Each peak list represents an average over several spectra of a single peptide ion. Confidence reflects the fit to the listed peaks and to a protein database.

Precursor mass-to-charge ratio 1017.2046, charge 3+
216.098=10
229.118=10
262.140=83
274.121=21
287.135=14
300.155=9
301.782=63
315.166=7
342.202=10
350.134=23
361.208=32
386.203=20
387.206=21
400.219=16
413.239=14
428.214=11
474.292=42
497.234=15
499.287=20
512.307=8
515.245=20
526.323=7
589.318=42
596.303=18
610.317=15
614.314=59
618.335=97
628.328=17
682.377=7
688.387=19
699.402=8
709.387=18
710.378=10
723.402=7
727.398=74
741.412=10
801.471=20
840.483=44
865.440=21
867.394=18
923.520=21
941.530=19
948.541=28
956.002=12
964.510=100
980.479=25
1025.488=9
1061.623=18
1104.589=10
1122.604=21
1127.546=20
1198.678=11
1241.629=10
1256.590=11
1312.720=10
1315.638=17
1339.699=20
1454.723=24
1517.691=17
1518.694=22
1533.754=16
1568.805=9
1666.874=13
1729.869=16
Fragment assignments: 964.510: y(18)++, 262.140: y(2)+, 589.318: y(5)+, 474.292: y(4)+, 361.208: y(3)+, 948.541: y(8)+, 865.440: y(16)++, 801.471: y(7)+, 688.387: y(6)+, 1061.623: y(9)+, 1729.869: y(16)+, 956.002: y(18)-NH3++, 1198.678: y(10)+, 1312.720: y(11)+, 229.118: b(2)+, 1104.589: b(9)-H2O+, 216.098: GGT internal, 1568.805: y(14)-NH3+
Putative IDs:
1. EVFLERGYKVVSGGTDNHLFLVDLVDK, very strong
Formula: C139H217N35O42; Backbone bonds with an ion: 13 of 26

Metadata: Taxon: Escherichia coli. Fragmentation used: HCD.